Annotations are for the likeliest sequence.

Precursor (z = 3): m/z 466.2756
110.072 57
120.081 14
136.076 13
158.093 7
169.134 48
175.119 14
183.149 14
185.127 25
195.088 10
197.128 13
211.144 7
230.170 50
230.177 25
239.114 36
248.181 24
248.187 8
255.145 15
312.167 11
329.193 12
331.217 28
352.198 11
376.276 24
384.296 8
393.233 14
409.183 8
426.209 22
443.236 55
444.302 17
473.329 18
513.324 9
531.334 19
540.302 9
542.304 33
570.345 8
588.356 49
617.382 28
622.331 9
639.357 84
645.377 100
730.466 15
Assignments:
* 175.119 = y1 +R
* 329.193 = y3 +GP
* 443.236 = y4 +N
* 542.304 = y5 +V
* 639.357 = y6 +P
* 331.217 = b1 +[TMT6plex]-T
* 444.302 = b2 +L
* 531.334 = b3 +S
* 588.356 = b4 +G
* 645.377 = b5 +G
* 158.093 = y1-NH3
* 255.145 = y2-NH3
* 312.167 = y3-NH3
* 426.209 = y4-NH3
* 622.331 = y6-NH3
* 513.324 = b3-H2O
* 570.345 = b4-H2O
* 617.382 = a5
* 169.134 = internal PV-CO
* 183.149 = internal IP-CO
* 197.128 = internal PV
* 211.144 = internal IP
* 230.170 = tag ion
Sequences that fit:
  [TMT6plex]-TLSGGIPVNGPR 99%
Calculated mass: 1395.8037 Da | Precursor error: +0.9 ppm | Explained intensity: 67% | Backbone bonds with an ion: 10 of 11 | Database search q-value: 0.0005 | Protein match: Guanylate-binding protein 2 (GBP2, P32456) | Neutral mass: 1395.805 Da | Order not fixed by the main ion series: G10-P11

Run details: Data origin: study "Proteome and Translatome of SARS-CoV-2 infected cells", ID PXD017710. Sample source (organism): Homo sapiens. The sample was digested using trypsin. Acquisition details: instrument Q Exactive HF, fragmentation HCD.